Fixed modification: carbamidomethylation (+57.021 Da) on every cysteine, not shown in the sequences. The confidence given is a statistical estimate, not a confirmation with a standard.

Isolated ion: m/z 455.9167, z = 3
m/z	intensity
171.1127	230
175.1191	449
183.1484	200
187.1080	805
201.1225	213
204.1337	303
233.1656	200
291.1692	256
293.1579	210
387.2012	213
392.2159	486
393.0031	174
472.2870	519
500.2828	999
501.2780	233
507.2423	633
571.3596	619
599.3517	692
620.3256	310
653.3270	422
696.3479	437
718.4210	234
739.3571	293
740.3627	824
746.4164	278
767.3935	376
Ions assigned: 204.1337: y2 +GK, 291.1692: y3 +S, 392.2159: y4 +T, 507.2423: y5 +D, 620.3256: y6 +L, 767.3935: y7 +F, 387.2012: b3 +RET, 500.2828: b4 +I, 599.3517: b5 +V, 746.4164: b6 +F, 187.1080: y2-17, 472.2870: a4, 571.3596: a5, 718.4210: a6
Hits:
* RETIVFLDTSGK	0.99
Mass error: -1.2 ppm | Explained intensity: 63% | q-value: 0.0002 | Protein match: Lipase member I isoform X1 (LIPI, A0A8U0SJR8) | Residues the ladder does not order: R1-T3, G11-K12

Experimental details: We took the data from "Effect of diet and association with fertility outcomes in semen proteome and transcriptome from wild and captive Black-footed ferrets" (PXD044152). The sample material stems from Mustela nigripes. Sample conditions: material: semen (pooled by diet group); method: C18 nanoLC 60 min, Orbitrap Exploris 480, data-dependent acquisition. enzyme=trypsin.